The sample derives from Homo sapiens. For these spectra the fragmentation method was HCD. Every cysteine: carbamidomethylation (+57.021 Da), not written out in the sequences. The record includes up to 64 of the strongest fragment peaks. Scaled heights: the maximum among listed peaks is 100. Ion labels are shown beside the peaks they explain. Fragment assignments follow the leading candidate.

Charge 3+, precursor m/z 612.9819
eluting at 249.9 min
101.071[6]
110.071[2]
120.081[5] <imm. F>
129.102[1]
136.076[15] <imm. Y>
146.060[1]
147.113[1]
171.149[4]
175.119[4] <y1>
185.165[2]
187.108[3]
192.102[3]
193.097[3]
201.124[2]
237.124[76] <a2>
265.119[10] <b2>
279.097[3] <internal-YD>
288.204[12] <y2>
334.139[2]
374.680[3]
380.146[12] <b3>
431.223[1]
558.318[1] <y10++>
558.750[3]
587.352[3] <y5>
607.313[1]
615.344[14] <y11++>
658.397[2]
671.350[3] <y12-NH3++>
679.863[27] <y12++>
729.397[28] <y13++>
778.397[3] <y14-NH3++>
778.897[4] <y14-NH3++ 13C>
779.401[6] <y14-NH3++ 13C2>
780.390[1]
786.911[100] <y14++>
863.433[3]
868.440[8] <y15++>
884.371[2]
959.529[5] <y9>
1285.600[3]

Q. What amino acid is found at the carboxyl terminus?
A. R, arginine.

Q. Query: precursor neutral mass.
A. Using (m/z − 1.00728) × 3, the mass is 1835.924 Da.

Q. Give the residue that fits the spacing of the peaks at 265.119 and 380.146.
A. Gap 115.027: aspartate (D), residue mass 115.027.

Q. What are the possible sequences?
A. TYDVENRPGFAAVELR
Conf.: confident, 99%